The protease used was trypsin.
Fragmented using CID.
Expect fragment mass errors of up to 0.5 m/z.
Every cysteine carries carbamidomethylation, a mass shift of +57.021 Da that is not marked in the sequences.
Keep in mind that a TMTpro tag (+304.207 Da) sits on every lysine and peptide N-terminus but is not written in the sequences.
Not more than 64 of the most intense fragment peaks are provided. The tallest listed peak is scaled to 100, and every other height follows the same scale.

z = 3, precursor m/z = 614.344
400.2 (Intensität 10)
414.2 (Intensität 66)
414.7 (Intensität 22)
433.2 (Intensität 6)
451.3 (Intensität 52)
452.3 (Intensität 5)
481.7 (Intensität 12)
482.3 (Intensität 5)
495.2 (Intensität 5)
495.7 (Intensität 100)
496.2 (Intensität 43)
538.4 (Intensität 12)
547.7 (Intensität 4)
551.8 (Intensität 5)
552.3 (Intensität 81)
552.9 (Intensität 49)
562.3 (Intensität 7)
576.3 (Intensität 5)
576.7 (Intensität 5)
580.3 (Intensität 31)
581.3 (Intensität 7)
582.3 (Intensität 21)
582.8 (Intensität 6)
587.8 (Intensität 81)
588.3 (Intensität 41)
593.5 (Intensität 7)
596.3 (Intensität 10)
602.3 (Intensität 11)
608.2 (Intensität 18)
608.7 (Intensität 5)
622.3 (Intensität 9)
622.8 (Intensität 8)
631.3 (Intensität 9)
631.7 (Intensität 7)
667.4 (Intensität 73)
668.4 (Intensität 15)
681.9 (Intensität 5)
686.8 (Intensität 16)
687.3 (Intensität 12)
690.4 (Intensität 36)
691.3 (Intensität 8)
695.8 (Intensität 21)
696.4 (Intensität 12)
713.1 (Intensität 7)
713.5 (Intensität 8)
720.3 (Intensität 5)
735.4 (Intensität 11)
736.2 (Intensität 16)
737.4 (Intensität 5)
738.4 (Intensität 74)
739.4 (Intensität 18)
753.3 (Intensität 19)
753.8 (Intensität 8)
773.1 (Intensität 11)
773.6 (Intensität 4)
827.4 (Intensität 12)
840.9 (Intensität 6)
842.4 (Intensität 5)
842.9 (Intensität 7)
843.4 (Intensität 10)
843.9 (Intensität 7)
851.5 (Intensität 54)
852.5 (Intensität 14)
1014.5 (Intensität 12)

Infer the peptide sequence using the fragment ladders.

The neutral mass calculated from the precursor m/z 614.344 and charge 3+ is 1840.010 Da.

The y series goes from the C-terminus, and its starting value is water plus a proton (19.018):
y1 451.3: +432.3 = K(+304.21)
y2 580.3: +129.0 = E
y3 667.4: +87.1 = S
y4 738.4: +71.0 = A
y5 851.5: +113.1 = L/I
y6 1014.5: +163.0 = Y
How far from the last y ion to MH+? 826.5 = a stretch that the mass alone does not identify

Here is the b series, read from the N-terminus and starting from a proton (1.007):
b2 562.3: +561.3 = a gap that could be A + W, or C(+57.02) + P, or E + Q, or R + T, after taking off the terminal +304.21
b3 690.4: +128.1 = Q
b4 827.4: +137.0 = H

Reading, N- to C-terminus: <gap 561.3>QHYLASEK (unresolved stretches are given as masses). Each L may be isoleucine.

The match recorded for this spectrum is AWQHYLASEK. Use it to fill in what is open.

561.3 = [+304.2071]-AW (calculated 561.324)
Calculated mass 1840.013 Da; observed 1840.010 Da.

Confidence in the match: secure, 99%
Annotation: 451.3: y1 | 580.3: y2 | 667.4: y3 | 738.4: y4 | 851.5: y5 | 1014.5: y6 | 576.3: y7^2+ | 562.3: b2 | 690.4: b3 | 827.4: b4 | 414.2: b4^2+ | 495.7: b5^2+ | 552.3: b6^2+ | 587.8: b7^2+ | 631.3: b8^2+ | 695.8: b9^2+ | 433.2: y1-18 | 720.3: y4-18 | 622.3: b8-18^2+ | 686.8: b9-18^2+ | 452.3: y1 iso1 | 581.3: y2 iso1 | 668.4: y3 iso1 | 691.3: b3 iso1 | 739.4: y4 iso1 | 852.5: y5 iso1